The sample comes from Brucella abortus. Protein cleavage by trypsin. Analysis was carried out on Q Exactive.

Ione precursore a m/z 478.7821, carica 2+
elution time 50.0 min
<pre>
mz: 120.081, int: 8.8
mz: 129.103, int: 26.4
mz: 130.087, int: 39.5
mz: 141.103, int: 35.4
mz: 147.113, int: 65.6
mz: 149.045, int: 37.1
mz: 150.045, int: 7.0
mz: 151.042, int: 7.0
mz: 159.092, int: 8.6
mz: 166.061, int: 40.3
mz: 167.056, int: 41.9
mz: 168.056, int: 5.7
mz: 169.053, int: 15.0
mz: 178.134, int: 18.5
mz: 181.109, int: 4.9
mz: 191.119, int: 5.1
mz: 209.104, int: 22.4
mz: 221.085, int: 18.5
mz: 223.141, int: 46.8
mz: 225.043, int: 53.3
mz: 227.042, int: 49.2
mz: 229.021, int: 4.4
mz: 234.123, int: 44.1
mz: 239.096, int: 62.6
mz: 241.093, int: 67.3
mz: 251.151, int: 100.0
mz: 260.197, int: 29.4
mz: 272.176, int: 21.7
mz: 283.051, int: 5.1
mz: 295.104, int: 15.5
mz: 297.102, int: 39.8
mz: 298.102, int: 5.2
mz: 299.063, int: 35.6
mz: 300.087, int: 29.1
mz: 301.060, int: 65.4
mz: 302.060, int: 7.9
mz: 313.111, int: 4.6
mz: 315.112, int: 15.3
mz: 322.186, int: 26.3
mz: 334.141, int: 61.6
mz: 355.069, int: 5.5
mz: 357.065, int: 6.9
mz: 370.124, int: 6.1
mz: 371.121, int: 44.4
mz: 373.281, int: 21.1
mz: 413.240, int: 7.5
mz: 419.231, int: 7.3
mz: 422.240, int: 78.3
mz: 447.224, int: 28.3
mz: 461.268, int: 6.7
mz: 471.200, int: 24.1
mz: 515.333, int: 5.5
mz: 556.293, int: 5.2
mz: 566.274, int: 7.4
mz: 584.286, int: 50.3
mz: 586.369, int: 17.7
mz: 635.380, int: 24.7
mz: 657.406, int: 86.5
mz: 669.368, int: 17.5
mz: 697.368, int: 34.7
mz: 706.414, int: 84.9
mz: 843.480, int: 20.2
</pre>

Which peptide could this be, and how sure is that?
LHAFDLLK
How sure: 99%

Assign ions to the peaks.
  120.081 imm. F
  129.103 y1-H2O
  130.087 y1-NH3
  147.113 y1
  251.151 b2
  260.197 y2
  322.186 b3
  334.141 int(AFD)
  373.281 y3
  413.240 y7-H2O(2+)
  422.240 y7(2+)
  447.224 int(AFDL)
  471.200 int(HAFD)
  556.293 a5
  566.274 b5-H2O
  584.286 b5
  635.380 y5
  697.368 b6
  706.414 y6
  843.480 y7

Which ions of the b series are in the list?
b2, b3, b5 and b6.